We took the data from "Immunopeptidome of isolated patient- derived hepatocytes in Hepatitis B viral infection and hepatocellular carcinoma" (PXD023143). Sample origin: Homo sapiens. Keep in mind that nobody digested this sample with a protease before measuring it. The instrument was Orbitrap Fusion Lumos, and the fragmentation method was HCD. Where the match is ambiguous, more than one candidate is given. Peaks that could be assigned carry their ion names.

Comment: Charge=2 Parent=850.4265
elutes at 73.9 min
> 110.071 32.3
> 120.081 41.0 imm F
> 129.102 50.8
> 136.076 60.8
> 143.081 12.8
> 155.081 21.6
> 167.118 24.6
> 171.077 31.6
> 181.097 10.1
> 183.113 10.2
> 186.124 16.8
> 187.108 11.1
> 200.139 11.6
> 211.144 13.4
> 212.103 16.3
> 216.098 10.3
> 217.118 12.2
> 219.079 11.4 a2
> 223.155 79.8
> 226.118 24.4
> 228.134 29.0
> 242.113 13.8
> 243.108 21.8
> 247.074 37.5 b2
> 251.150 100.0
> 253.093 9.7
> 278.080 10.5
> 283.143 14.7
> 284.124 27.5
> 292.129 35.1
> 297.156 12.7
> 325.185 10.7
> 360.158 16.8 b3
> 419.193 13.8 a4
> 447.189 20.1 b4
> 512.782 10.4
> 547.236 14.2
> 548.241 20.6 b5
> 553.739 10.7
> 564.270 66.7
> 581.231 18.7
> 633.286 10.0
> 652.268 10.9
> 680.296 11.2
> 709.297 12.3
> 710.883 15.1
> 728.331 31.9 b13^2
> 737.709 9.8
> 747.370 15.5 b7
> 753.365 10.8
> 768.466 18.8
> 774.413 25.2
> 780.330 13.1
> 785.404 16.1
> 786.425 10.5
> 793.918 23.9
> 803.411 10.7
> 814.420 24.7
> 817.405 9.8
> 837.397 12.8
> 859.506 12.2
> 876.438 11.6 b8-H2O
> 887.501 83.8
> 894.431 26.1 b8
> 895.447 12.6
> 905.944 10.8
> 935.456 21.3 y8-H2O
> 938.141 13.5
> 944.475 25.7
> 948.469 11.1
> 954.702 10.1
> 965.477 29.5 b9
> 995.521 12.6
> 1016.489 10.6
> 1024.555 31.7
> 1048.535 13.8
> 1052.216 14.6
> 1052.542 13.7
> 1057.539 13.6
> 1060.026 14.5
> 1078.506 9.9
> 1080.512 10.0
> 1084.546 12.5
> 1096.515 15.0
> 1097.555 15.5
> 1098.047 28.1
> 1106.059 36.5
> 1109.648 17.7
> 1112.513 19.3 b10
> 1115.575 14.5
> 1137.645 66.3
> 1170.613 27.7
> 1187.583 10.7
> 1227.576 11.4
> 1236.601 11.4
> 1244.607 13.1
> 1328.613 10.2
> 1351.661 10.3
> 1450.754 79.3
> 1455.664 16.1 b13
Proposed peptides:
  MDLSTKAFAM[Oxidation]TNQIL (90%)
PTMs: oxidation on M10
Calculated mass: 1698.8321 Da
Share of listed intensity explained: 16%
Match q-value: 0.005
Another precursor seems to contribute: HLPTLDHPIIPADYV/2 at m/z 850.95, with b2 251.150, y5 564.270, b7 814.420, b9 1024.555, b10 1137.645, y13 1450.754